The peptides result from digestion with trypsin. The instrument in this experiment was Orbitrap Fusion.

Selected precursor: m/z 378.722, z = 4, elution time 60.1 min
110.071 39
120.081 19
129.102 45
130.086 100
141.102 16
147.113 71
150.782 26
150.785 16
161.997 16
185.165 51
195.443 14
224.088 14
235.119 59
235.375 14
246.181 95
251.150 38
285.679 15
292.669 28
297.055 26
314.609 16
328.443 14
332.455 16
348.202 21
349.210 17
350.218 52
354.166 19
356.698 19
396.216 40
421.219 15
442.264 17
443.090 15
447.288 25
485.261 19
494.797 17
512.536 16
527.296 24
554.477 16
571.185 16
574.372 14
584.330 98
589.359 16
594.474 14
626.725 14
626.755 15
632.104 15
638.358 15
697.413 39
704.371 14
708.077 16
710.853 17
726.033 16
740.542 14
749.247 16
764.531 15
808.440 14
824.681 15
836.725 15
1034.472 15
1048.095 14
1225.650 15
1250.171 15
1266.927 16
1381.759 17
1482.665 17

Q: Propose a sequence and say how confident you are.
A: VLHPHLLNENVVK - very high, 99%

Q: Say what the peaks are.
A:
mz,ion
147.113,y1
246.181,y2
350.218,b3
584.330,b5
292.669,b5 2+
697.413,b6
349.210,b6 2+
527.296,b9 2+
129.102,y1-H2O
130.086,y1-NH3
442.264,y4-NH3
185.165,a2
348.202,LHP internal
485.261,LHPH internal
704.371,PHLLNE internal
110.071,Imm-H

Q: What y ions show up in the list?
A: y1 and y2.

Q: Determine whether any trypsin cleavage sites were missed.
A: No, none.

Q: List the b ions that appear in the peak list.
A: b3, b5, b6 and b9.

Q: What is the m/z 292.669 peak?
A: The ion observed at m/z 292.669 is b5 2+. It represents the first 5 residues (VLHPH), charge 2+.